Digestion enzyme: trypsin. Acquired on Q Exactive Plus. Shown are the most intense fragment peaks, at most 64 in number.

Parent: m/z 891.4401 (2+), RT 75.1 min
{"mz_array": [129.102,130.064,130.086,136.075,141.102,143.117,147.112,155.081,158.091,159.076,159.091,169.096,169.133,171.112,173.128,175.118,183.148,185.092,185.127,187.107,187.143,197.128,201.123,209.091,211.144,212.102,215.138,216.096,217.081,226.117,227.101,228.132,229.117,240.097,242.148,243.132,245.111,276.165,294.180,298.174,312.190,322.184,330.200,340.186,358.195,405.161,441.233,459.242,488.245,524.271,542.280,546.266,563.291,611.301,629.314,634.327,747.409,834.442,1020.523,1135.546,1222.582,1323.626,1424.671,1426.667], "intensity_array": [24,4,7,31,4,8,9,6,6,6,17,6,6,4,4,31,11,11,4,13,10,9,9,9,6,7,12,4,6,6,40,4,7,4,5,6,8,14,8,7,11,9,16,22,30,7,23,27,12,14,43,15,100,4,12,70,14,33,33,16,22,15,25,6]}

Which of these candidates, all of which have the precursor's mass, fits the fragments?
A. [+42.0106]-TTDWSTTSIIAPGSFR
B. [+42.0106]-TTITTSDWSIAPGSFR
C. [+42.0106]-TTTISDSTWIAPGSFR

(B)
Matched fragment ions of the b and y series: 6 for A, 14 for B and 8 for C.

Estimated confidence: 0.99
Peak assignments: {"141.102": "AP-28 internal", "155.081": "PG internal", "158.091": "y1-17", "159.091": "W immonium", "169.096": "AP internal", "173.128": "SI-28 internal", "175.118": "y1", "185.127": "IA internal", "187.143": "TI-28 internal", "197.128": "TI-18 internal", "201.123": "SI internal", "215.138": "TI internal", "226.117": "APG internal", "227.101": "b2-18", "245.111": "b2", "322.184": "y2", "330.200": "a3", "340.186": "b3-18", "358.195": "b3", "405.161": "TTSD internal", "441.233": "b4-18", "459.242": "b4", "542.280": "b5-18", "546.266": "y5-17", "563.291": "y5", "629.314": "b6-18", "634.327": "y6", "747.409": "y7", "834.442": "y8", "1020.523": "y9", "1135.546": "y10", "1222.582": "y11", "1323.626": "y12", "1424.671": "y13"}